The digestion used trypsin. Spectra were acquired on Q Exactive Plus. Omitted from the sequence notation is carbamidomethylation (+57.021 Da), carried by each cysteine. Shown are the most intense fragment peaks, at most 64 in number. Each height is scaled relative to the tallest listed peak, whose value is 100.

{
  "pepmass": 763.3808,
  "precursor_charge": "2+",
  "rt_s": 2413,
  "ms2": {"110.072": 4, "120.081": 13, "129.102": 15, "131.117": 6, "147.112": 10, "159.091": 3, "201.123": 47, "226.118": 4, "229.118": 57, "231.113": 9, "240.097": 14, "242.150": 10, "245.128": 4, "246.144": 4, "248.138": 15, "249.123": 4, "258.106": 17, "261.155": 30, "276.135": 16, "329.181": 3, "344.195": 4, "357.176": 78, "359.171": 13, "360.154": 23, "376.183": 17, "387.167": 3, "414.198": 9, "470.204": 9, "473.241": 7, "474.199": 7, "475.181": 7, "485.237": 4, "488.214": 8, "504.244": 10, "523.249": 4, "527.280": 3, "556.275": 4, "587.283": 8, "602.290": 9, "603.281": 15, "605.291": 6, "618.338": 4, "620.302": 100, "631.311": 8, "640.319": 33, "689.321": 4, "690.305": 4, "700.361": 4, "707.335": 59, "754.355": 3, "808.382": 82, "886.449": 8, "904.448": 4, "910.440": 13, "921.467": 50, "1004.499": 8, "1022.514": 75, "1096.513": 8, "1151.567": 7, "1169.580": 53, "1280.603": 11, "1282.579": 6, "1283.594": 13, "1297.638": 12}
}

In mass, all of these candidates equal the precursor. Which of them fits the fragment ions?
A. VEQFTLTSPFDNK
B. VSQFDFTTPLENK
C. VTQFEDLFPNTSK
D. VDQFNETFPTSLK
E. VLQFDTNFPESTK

A fits best.

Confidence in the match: confident
What each peak is: 120.081 (immonium F), 129.102 (y1-H2O), 147.112 (y1), 201.123 (a2), 229.118 (b2), 231.113 (internal FT-H2O), 240.097 (internal EQ-H2O), 245.128 (internal PF), 248.138 (internal QF-CO), 249.123 (internal FT), 258.106 (internal EQ), 261.155 (y2), 276.135 (internal QF), 329.181 (a3), 357.176 (b3), 360.154 (internal PFD), 376.183 (y3), 474.199 (internal PFDN), 504.244 (b4), 523.249 (y4), 587.283 (b5-H2O), 602.290 (y5-H2O), 603.281 (y5-NH3), 605.291 (b5), 620.302 (y5), 640.319 (y11-H2O^2+), 689.321 (y6-H2O), 690.305 (y6-NH3), 700.361 (b6-H2O), 707.335 (y6), 808.382 (y7), 904.448 (y8-NH3), 921.467 (y8), 1004.499 (y9-H2O), 1022.514 (y9), 1151.567 (y10-H2O), 1169.580 (y10), 1280.603 (y11-NH3), 1297.638 (y11)